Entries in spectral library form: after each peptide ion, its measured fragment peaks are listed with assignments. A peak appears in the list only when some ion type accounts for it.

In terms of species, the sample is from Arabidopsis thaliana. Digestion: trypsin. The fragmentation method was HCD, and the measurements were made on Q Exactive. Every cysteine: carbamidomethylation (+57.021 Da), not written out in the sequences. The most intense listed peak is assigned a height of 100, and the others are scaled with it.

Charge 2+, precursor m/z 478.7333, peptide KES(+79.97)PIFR
101.107	7	a1
120.081	5	Imm-F
175.119	23	y1
240.135	15	b2-H2O
258.144	17	b2
301.176	7	y5-H3PO4^2
322.187	9	y2
327.166	20	b3-H3PO4
429.745	100	precursor-H3PO4^2
470.221	33	precursor-NH3^2
532.324	70	y4
601.346	41	y5-H3PO4
699.326	6	y5
730.388	44	y6-H3PO4
Confidence: 99%